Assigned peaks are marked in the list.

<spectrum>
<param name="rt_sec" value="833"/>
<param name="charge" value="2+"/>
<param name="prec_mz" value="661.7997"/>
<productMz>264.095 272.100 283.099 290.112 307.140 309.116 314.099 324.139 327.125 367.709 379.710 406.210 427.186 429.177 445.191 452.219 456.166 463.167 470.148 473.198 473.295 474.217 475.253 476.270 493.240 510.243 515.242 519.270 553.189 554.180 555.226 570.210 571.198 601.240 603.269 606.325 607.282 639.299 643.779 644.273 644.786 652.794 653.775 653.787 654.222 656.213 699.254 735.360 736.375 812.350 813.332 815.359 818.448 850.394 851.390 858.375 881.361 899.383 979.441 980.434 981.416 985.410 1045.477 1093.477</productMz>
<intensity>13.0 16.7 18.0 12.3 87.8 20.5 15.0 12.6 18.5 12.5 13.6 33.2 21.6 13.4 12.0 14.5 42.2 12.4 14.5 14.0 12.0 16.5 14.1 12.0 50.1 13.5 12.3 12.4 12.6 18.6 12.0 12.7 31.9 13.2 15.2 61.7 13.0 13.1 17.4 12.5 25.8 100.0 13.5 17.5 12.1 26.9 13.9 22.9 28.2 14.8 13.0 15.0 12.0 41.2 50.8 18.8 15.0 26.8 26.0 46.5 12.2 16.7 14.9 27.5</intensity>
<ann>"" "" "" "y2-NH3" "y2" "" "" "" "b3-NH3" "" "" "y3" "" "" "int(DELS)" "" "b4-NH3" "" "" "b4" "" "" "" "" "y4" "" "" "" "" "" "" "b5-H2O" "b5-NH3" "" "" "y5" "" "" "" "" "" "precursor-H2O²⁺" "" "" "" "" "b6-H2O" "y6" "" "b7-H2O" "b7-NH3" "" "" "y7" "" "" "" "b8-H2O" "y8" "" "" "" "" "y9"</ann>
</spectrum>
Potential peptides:
1) QTNEDELSVC[Carbamidomethyl]K [secure]
Molecular formula: C52H87N15O23S | Precursor error: +2.2 ppm | Intensity explained: 47% | Bond coverage: 8 of 10 | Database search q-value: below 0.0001 | From protein: Rho guanine nucleotide exchange factor 6 (Arhgef6, Q8K4I3) | Organism: Mus musculus | Precursor neutral mass: 1321.585 Da

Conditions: Sample species: Mus musculus. Sample details: material: spleen macrophages; health: beta-thalassemia; genotype: Hbbth3/+ (heterozygous beta1/beta2 globin deletion). The proteins underwent trypsin digestion. Recorded on timsTOF Pro 2.